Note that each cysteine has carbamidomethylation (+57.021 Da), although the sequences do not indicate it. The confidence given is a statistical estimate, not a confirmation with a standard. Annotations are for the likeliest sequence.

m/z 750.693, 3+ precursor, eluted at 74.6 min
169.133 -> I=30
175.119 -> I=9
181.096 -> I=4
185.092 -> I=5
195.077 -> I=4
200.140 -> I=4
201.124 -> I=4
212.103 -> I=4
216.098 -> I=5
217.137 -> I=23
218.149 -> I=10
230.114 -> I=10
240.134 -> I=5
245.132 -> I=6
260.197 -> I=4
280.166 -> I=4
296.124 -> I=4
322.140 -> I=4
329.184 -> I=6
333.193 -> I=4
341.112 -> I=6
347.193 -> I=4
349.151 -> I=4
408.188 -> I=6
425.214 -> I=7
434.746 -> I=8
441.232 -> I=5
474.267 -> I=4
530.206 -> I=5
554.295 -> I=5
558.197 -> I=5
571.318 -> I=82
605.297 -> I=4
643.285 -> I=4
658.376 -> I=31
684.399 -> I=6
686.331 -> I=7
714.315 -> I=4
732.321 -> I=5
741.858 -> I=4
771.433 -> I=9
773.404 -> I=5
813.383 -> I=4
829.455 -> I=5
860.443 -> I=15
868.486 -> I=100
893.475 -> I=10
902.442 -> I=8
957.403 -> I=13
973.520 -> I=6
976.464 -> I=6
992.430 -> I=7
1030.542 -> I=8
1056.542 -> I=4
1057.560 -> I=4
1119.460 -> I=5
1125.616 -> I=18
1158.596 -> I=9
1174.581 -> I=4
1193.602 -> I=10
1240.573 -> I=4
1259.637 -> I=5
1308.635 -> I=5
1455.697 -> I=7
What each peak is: y2 218.149; y3 347.193; y6 658.376; y7 773.404; y8 902.442; y9 1030.542; y10 1193.602; y11 1308.635; y12 1455.697; b2 245.132; y2-H2O 200.140; y2-NH3 201.124; y3-H2O 329.184; a2 217.137; int(TGY) 322.140; int(PTLE) 441.232
Peptide: LMTQTGYFDYKEDPTLEAK
ID confidence: 0.99
PTMs: none | Cleavages seen: 10 of 18 | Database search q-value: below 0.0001 | Residues the ladder does not order: L1-M2, T3-Y7, P14-L16, A18-K19

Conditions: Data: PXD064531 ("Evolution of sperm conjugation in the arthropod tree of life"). The sample: organism: Cuerna striata; material: spermatostyles (pooled from several males); extract: SDS-PAGE gel slice, in-gel tryptic digest; fraction: gel slice 2. Peptides were produced with trypsin as the protease. The spectra were recorded on Orbitrap Fusion Lumos.